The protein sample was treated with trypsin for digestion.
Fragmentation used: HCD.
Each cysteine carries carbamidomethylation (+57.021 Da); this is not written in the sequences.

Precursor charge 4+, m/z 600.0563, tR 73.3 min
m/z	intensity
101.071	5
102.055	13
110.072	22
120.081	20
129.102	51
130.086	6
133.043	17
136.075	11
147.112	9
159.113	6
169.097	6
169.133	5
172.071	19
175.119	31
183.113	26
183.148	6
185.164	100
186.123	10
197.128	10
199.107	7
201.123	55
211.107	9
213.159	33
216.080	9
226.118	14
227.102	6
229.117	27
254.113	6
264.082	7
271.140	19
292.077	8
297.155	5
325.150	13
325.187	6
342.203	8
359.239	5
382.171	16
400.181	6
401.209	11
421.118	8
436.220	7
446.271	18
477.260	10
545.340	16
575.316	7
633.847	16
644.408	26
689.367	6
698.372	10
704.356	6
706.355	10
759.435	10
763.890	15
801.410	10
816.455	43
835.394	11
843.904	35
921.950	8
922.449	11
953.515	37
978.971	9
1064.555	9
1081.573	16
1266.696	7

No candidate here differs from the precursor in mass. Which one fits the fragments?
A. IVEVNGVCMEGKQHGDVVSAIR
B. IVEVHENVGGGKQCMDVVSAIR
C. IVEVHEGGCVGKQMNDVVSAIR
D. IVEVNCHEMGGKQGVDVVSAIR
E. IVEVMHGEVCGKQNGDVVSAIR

Pick A, IVEVNGVCMEGKQHGDVVSAIR.

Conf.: almost certain
Fragment matches: 175.12 y1, 359.24 y3, 446.27 y4, 545.34 y5, 644.41 y6, 759.44 y7, 816.46 y8, 953.52 y9, 477.26 y9^2+, 1081.57 y10, 1266.70 y12, 633.85 y12^2+, 698.37 y13^2+, 763.89 y14^2+, 843.90 y15^2+, 921.95 y17^2+, 978.97 y18^2+, 213.16 b2, 342.20 b3, 1064.56 y10-NH3, 689.37 y13-H2O^2+, 835.39 y15-NH3^2+, 185.16 a2, 172.07 int NG, 186.12 int GK, 201.12 int VE-CO, 211.11 int VE-H2O, 229.12 int VE, 264.08 int CM-CO, 271.14 int VNG, 292.08 int CM, 400.18 int EVNG, 421.12 int CME, 101.07 imm. Q, 102.06 imm. E, 110.07 imm. H, 133.04 imm. C(cam), 922.45 y17^2+ isotope